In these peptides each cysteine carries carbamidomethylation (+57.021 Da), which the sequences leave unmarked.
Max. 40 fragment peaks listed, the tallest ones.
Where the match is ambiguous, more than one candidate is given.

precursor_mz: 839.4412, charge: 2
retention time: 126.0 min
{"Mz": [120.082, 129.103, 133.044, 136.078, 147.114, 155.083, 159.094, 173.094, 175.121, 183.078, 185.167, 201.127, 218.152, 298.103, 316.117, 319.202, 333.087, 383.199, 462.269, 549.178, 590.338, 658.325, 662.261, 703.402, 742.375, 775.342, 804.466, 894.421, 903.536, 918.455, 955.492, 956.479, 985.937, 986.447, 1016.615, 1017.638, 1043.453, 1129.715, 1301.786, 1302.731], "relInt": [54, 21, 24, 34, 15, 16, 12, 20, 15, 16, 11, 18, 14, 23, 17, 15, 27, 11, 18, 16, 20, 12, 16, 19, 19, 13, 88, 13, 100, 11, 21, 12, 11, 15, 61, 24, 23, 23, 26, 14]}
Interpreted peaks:
ion	m/z
y(1)	175.12
y(4)	462.27
y(5)	590.34
y(6)	703.40
y(7)	804.47
y(8)	903.54
y(9)	1016.62
y(10)	1129.72
b(5)	549.18
b(6)	662.26
b(7)	775.34
imm. C(cam)	133.04
Possible peptides:
- DTCGDLLVTLQSLSR (prob. 99%)
Chemical formula: C69H120N20O26S
Monoisotopic mass: 1676.8403 Da
Precursor error: +16.4 ppm
Cleavages seen: 8 of 14
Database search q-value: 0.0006
Order not fixed by the main ion series: D1-D5, S12-S14

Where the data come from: Sample origin: Homo sapiens. The sample: strain: HK-2; material: cells; treatment: sodium oxalate. The proteins underwent trypsin digestion. Instrument: Q Exactive (fragmentation by HCD).